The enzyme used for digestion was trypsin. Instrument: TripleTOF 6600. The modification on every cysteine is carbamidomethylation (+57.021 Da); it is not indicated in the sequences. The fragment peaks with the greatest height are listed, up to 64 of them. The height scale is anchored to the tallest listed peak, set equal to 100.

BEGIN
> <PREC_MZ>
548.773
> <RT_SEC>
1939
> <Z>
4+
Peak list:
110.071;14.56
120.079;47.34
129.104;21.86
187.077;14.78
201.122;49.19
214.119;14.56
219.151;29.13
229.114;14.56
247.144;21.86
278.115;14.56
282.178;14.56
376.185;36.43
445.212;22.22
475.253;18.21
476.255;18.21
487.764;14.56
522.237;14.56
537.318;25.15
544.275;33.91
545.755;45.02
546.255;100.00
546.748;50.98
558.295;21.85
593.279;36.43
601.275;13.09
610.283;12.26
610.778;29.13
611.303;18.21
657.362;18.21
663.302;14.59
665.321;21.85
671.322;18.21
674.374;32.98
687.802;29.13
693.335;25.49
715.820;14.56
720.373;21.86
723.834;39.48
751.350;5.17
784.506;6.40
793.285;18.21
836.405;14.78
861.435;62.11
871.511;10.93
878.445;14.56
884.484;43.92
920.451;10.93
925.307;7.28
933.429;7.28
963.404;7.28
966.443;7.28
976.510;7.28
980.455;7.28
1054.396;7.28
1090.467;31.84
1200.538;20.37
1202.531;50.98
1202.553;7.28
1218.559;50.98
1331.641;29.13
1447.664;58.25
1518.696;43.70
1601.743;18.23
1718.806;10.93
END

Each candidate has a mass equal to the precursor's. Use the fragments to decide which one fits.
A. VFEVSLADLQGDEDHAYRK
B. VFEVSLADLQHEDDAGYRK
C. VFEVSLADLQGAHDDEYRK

Answer: A
b and y ions matched to peaks: 12 for A, 9 for B and 9 for C.

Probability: 99%
Ions assigned: Imm-H (110.071), Imm-F (120.079), y1-H2O (129.104), a2 (219.151), b2 (247.144), b3 (376.185), b4 (475.253), y4 (537.318), y14^3+ (544.275), y9^2+ (545.755), y10-NH3^2+ (601.275), b6-H2O (657.362), y5 (674.374), y12^2+ (723.834), b8 (861.435), y10-H2O (1200.538), y10 (1218.559), y11 (1331.641), b14 (1518.696)